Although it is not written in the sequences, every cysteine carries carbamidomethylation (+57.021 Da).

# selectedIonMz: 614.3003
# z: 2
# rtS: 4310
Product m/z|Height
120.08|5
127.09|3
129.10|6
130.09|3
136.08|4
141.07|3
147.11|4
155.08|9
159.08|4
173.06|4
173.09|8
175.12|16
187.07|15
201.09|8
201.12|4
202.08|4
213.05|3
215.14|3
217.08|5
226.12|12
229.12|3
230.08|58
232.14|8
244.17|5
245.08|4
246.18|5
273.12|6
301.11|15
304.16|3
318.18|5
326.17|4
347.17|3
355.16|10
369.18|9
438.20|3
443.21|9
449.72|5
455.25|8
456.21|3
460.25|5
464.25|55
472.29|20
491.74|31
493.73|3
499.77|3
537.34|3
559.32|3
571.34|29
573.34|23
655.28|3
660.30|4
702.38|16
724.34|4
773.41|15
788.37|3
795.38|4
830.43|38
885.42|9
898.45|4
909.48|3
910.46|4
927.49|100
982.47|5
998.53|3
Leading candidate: (+43.01)-GEAPGAETPSLR (confidence 0.99)
Modifications: carbamylation on the N-terminus
Calculated mass: 1226.5891 Da
Precursor mass error: -2.5 ppm
Protein match: Transmembrane and ubiquitin-like domain-containing protein 1 (TMUB1, Q9BVT8)
Precursor neutral mass: 1226.586 Da
Assignments: y1 175.12; y4 472.29; y5 573.34; y6 702.38; y7 773.41; y8 830.43; y9 927.49; y9²⁺ 464.25; y10 998.53; y10²⁺ 499.77; b2 230.08; b3 301.11; y9-H2O 909.48; y9-NH3 910.46; y9-H2O²⁺ 455.25; a2 202.08; a3 273.12; int. PG-CO 127.09; int. PG 155.08; int. EA-CO 173.09; int. EA 201.09; int. SL 201.12; int. APG 226.12; int. EAPG 355.16; int. PGAET 456.21

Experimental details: Material from Homo sapiens was analysed. Experimental condition: run type: fraction series; strain: HEK293; material: cells; dose: 250 µg peptide; fraction: 01. Protease for the digest: trypsin. Peptide fragmentation: HCD.